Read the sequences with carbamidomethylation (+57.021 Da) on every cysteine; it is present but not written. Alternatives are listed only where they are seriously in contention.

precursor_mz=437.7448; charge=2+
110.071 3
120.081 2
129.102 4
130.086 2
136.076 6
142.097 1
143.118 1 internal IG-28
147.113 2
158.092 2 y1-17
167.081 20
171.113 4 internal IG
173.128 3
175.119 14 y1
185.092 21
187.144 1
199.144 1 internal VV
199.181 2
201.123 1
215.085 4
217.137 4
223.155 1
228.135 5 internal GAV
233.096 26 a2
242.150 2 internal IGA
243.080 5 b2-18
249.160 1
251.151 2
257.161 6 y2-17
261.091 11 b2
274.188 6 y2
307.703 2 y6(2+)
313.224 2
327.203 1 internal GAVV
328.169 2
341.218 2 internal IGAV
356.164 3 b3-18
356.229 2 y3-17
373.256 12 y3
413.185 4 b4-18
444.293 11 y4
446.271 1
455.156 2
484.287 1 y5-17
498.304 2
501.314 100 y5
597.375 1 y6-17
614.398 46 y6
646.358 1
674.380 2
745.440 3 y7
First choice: EMIGAVVR
How sure: 0.99
Other possibilities: n/a
PTMs: none; Molecular formula: C37H67N11O11S; Precursor error: +0.9 ppm; Matched intensity: 74%; Bond coverage: 7 of 7; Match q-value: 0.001

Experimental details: Proteins were proteolysed with trypsin. Peptides were fragmented with HCD and the spectra were recorded on Orbitrap Exploris 480.